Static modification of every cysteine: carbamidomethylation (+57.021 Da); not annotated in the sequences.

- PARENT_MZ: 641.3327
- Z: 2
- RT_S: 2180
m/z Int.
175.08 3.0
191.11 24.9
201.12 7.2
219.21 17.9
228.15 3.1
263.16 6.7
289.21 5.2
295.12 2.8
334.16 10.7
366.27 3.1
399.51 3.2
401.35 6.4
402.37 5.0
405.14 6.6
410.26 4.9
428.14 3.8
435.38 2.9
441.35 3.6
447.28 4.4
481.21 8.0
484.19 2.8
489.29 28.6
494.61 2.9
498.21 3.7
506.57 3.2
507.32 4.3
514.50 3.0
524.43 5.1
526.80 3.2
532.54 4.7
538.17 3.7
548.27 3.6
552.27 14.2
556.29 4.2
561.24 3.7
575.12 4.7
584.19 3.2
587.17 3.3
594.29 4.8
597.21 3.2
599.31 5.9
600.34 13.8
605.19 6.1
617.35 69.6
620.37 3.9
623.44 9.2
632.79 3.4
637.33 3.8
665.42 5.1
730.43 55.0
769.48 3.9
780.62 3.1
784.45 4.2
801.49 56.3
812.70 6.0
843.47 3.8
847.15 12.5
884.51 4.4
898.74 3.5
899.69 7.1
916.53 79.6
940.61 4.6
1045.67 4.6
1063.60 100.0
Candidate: AFFDAIQSLNR
Match confidence: firm
Mods: none
Formula: C58H88N16O17
Matched intensity: 72%
Residues the ladder does not order: A1-F2, S8-L9
Fragment assignments:
175.08	y1
191.11	a2
201.12	b2-H2O
219.21	b2
289.21	y2
366.27	b3
481.21	b4
489.29	y4
552.27	b5
599.31	y5-H2O
600.34	y5-NH3
617.35	y5
637.33	a6
665.42	b6
730.43	y6
784.45	y7-NH3
801.49	y7
916.53	y8
1045.67	y9-H2O
1063.60	y9

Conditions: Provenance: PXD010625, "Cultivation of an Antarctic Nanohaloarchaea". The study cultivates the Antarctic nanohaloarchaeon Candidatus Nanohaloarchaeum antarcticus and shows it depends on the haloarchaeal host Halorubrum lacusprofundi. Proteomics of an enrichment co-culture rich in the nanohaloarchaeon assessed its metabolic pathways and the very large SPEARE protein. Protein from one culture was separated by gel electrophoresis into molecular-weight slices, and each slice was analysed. Sample conditions: run type: fraction series; organism: Candidatus Nanohaloarchaeum antarcticus with Halorubrum lacusprofundi (enrichment co-culture); material: cells (whole cell protein extract); extract: SDS-PAGE gel slice, in-gel trypsin digest; fraction: gel slice 95-175 kDa. The digesting enzyme was trypsin. Mass spectrometer used: Orbitrap Fusion Lumos. Expect fragment mass errors of up to 0.5 m/z.